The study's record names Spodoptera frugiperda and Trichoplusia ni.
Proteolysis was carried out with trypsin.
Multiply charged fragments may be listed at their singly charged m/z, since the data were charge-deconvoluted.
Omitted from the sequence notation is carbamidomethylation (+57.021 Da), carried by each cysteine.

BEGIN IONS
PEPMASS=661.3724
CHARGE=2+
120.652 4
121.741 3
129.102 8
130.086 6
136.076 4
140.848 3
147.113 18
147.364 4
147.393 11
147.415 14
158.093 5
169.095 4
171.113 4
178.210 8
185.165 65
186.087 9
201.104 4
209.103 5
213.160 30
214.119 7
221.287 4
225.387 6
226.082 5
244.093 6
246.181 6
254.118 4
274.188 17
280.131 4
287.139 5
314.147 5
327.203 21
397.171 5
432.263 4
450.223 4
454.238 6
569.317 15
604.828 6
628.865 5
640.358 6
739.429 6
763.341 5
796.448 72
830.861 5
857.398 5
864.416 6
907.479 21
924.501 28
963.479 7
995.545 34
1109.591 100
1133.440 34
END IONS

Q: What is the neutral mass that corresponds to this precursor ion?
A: A neutral mass of 1320.730 Da follows from (m/z − 1.00728) × 2.

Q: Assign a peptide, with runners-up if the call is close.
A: LVNAQGVAHWVK, 0.99

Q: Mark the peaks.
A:
129.102  y1-H2O
130.086  y1-NH3
147.113  y1
158.093  internal-NA-CO
171.113  internal-VA
185.165  a2
186.087  internal-NA
209.103  internal-AH
213.160  b2
214.119  internal-VN
246.181  y2
314.147  internal-NAQ
327.203  b3
432.263  y3
454.238  y8-NH3++
569.317  y4
604.828  y11++
640.358  y5
739.429  y6
796.448  y7
907.479  y8-NH3
924.501  y8
995.545  y9
1109.591  y10

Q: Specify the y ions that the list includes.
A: y1, y2, y3, y4, y5, y6, y7, y8, y9, y10 and y11.